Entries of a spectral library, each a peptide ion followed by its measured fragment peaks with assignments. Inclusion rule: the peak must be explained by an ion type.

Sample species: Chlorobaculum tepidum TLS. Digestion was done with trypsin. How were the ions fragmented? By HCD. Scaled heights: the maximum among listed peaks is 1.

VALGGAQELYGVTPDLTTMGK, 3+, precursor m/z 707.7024
204.13  0.150 [y2]; 284.20  0.227 [b3]; 326.17  0.156 [int PDL]; 431.72  0.214 [y8²⁺]; 436.22  0.170 [y4]; 482.24  0.107 [y9²⁺]; 537.27  0.191 [y5]; 650.35  0.186 [y6]; 726.38  0.234 [b8]; 765.38  0.218 [y7]
839.46  0.186 [b9]; 862.43  1.000 [y8]; 963.48  0.307 [y9]; 1002.53  0.121 [b10]; 1059.55  0.114 [b11]; 1119.57  0.250 [y11]
How sure: almost certain, 98%

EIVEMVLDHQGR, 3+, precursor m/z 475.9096
215.14  0.936 [a2]; 225.12  0.093 [b2-H2O]; 232.14  0.152 [y2]; 243.13  0.140 [b2]; 249.13  0.195 [y4²⁺]; 306.65  0.161 [y5²⁺]; 324.19  0.090 [b3-H2O]; 342.15  0.084 [int VEM-H2O]; 354.18  0.063 [y6-H2O²⁺]; 360.16  0.211 [int VEM]
360.20  0.232 [y3]; 363.19  0.293 [y6²⁺]; 412.72  0.280 [y7²⁺]; 459.23  0.074 [int VEMV]; 478.24  0.271 [y8²⁺]; 497.26  0.763 [y4]; 542.76  0.172 [y9²⁺]; 595.26  0.066 [y5-NH3]; 612.28  0.722 [y5]; 708.35  0.062 [y6-NH3]
725.37  1.000 [y6]; 824.44  0.443 [y7]; 955.48  0.258 [y8]; 1084.52  0.074 [y9]
How sure: almost certain, 99%

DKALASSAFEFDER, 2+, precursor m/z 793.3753
185.13  0.129 [int AL]; 200.14  0.075 [int KA]; 226.12  0.261 [b2-H2O]; 227.10  0.083 [b2-NH3]; 244.13  0.280 [b2]; 297.16  0.384 [b3-H2O]; 304.16  0.834 [y2]; 315.17  0.448 [b3]; 419.19  0.070 [y3]; 428.25  0.085 [b4]
566.26  0.126 [y4]; 695.30  0.127 [y5]; 842.37  0.178 [y6]; 913.41  0.137 [y7]; 1000.44  0.290 [y8]; 1087.47  1.000 [y9]; 1158.51  0.951 [y10]; 1271.59  0.665 [y11]; 1342.62  0.591 [y12]
How sure: almost certain, 99%

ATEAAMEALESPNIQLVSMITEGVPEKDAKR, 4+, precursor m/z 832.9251
185.16  0.356 [int LV-CO]; 197.13  0.245 [int VP]; 212.10  0.234 [int PN]; 213.16  0.221 [int LV]; 215.14  0.222 [int IT]; 219.08  0.113 [int SM]; 228.13  0.209 [int NI]; 242.15  0.103 [int IQ]; 243.13  0.195 [int LE]; 284.12  0.211 [b3-H2O]
302.13  0.112 [b3]; 325.19  0.252 [int PNI]; 355.16  0.125 [b4-H2O]; 374.25  0.191 [y3]; 422.24  0.233 [y7²⁺]; 453.25  0.148 [int PNIQ]; 775.33  0.126 [b8]; 780.90  0.303 [y14²⁺]; 830.44  0.251 [y15²⁺]; 830.94  0.361 [y15²⁺ M+1]
843.47  1.000 [y7]; 886.98  0.252 [y16²⁺]; 942.52  0.127 [y8]; 951.00  0.168 [y17²⁺]; 999.56  0.375 [y9]; 1113.10  0.180 [y20²⁺]; 1128.60  0.252 [y10]; 1156.61  0.134 [y21²⁺]; 1229.64  0.507 [y11]; 1342.73  0.171 [y12]
1560.80  0.329 [y14]
How sure: almost certain, 99%